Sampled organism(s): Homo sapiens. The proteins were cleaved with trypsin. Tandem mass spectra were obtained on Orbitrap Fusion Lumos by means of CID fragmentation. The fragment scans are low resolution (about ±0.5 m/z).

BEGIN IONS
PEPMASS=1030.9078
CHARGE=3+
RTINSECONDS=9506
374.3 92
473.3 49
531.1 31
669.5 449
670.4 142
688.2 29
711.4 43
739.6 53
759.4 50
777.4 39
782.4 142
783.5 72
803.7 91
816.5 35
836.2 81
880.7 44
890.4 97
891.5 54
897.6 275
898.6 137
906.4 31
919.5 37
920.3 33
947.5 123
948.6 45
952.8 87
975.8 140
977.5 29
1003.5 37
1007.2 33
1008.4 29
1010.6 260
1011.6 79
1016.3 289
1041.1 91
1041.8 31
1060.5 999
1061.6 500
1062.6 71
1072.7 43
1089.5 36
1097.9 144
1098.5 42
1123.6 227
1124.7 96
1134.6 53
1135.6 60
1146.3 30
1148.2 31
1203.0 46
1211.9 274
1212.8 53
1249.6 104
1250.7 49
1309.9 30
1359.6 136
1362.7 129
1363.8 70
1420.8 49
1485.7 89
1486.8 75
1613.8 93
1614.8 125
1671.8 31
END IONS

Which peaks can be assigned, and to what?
{"y3": 374.3, "y4": 473.3, "y6": 669.5, "y7": 782.4, "y8": 897.6, "y9": 1010.6, "y10": 1123.6, "y13": 1420.8, "y14 2+": 739.6, "y15 2+": 803.7, "y19 2+": 1016.3, "y20 2+": 1072.7, "b5": 759.4, "b6": 816.5, "b7": 947.5, "b8": 1060.5, "b12": 1485.7, "b13": 1613.8, "b14 2+": 836.2, "b18 2+": 1041.1, "b19 2+": 1097.9, "b21 2+": 1211.9, "b23 2+": 1309.9, "b24 2+": 1359.6, "y19-H2O 2+": 1007.2, "b17-H2O 2+": 975.8, "y6 M+1": 670.4, "y7 M+1": 783.5, "y8 M+1": 898.6, "b7 M+1": 948.6, "y9 M+1": 1011.6, "b8 M+1": 1061.6, "y10 M+1": 1124.7, "b12 M+1": 1486.8}

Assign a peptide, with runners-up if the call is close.
(tmt)-TSLDLGMIPNDVQGPSLLIDLPVVAQR
Estimated confidence: 99%

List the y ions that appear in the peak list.
y3, y4, y6, y7, y8, y9, y10, y13, y14, y15, y19 and y20.